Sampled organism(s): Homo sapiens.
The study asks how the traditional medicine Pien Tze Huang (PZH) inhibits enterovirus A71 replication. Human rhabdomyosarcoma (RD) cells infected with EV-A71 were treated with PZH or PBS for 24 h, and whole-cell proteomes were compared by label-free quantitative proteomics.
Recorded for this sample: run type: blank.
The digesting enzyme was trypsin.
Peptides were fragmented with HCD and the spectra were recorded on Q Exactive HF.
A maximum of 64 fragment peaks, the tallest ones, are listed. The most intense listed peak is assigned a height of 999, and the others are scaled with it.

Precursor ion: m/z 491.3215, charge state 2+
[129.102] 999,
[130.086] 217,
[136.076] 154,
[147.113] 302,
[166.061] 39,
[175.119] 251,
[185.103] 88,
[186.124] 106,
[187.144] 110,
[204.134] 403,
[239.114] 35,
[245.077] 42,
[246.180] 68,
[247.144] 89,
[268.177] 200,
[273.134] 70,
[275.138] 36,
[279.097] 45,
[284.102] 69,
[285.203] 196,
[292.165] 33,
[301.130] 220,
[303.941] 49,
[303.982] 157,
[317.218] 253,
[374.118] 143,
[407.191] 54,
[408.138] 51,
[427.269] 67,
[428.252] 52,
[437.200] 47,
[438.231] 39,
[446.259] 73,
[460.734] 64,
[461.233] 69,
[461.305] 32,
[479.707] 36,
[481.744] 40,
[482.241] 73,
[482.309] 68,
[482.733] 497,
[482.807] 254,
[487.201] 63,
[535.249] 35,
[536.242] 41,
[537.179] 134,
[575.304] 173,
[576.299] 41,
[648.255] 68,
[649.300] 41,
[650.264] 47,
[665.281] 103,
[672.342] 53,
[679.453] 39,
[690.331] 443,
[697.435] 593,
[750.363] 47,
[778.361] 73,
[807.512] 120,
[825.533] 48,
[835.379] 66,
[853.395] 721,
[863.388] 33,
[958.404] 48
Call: KRPLALQR [highly likely]
Calculated monoisotopic mass: 980.6243 Da | Mass error: +4.2 ppm | Matched intensity: 20% | Backbone bonds with an ion: 4 of 7 | Protein match: U3 small nucleolar RNA-interacting protein 2 (RRP9, O43818) | Taxon: Homo sapiens
Ion assignments: y6+ = 697.435, prec-NH3++ = 482.807, y1+ = 175.119, b2-NH3+ = 268.177, b2+ = 285.203, b7+ = 807.512, prec-H2O++ = 482.309, y7++ = 427.269, b6+ = 679.453
Another precursor seems to contribute: KYDEELGK/2 at m/z 491.25, with y1+ = 147.113, y2+ = 204.134, b2+ = 292.165, y3+ = 317.218, b3+ = 407.191, y4+ = 446.259, y5+ = 575.304, y6+ = 690.331, b6+ = 778.361, b7+ = 835.379, y7+ = 853.395